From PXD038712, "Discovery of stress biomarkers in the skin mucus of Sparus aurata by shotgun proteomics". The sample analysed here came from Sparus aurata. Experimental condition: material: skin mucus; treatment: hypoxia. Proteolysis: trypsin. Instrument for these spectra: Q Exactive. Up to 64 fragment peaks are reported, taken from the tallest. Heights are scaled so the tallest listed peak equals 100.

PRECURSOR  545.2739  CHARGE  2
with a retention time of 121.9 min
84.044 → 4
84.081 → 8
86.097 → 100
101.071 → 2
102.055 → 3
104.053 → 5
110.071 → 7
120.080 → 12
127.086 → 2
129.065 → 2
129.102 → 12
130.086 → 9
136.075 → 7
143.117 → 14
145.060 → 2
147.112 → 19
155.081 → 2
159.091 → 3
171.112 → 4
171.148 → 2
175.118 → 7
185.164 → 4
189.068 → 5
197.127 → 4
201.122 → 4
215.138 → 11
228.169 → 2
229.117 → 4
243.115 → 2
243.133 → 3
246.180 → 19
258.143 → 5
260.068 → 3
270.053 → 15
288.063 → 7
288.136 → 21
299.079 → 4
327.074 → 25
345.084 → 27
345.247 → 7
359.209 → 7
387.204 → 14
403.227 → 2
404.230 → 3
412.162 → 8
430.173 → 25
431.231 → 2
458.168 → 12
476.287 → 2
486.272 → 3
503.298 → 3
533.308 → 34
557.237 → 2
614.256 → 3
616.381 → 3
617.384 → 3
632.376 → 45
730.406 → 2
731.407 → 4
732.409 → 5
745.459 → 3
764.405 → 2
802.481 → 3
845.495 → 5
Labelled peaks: 147.112 y1, 246.180 y2, 345.247 y3, 476.287 y4, 533.308 y5, 632.376 y6, 745.459 y7, 802.481 y8, 288.063 b3, 345.084 b4, 458.168 b5, 557.237 b6, 614.256 b7, 129.102 y1-H2O, 130.086 y1-NH3, 228.169 y2-H2O, 270.053 b3-H2O, 327.074 b4-H2O, 260.068 a3, 430.173 a5, 143.117 int(GI-CO), 145.060 int(GS), 171.112 int(GI), 189.068 int(GM), 258.143 int(SGI), 288.136 int(VGM), 387.204 int(VGMV), 84.081 imm K-NH3, 86.097 imm L/I, 104.053 imm M
Leading candidate: C[Pyro-carbamidomethyl]GSGIVGMVVK 0.70 / something else 0.30
Neutral mass: 1088.533 Da